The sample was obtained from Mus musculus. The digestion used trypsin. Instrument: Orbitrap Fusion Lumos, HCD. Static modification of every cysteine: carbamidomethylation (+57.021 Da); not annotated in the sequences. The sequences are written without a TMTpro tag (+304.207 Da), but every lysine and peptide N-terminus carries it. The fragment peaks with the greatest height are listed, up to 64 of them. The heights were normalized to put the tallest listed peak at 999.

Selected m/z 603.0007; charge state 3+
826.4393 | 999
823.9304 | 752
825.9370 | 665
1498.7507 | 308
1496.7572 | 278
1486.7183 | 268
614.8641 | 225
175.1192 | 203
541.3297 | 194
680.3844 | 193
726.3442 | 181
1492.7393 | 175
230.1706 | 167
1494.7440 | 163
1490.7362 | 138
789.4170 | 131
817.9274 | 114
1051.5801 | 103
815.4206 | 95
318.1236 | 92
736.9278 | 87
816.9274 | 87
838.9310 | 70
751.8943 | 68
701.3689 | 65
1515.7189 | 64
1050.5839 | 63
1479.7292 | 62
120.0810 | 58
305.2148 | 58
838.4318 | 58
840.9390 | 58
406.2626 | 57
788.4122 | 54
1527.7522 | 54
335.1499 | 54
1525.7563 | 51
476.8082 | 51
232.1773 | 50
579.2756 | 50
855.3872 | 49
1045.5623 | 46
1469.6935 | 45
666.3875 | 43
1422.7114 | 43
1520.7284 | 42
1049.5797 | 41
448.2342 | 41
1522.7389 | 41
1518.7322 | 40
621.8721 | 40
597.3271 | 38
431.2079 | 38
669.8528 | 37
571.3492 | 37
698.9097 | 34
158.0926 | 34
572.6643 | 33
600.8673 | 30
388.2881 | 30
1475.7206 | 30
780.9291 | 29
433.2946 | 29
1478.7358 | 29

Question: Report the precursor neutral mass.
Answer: First m/z − 1.00728, then × 3: 1805.980 Da.

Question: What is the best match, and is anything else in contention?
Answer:
1. TNKEFMLCR (99%)

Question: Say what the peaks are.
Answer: y1 = 175.1192, y2 = 335.1499, y3 = 448.2342, y4 = 579.2756, y5 = 726.3442, y6 = 855.3872, y8^2 = 701.3689, b1 = 406.2626, b3^2 = 476.8082, b4^2 = 541.3297, b5^2 = 614.8641, b6^2 = 680.3844, b7^2 = 736.9278, y1-17 = 158.0926, y2-17 = 318.1236, y3-17 = 431.2079, precursor-17^3 = 597.3271, imm F = 120.0810, whole tag = 305.2148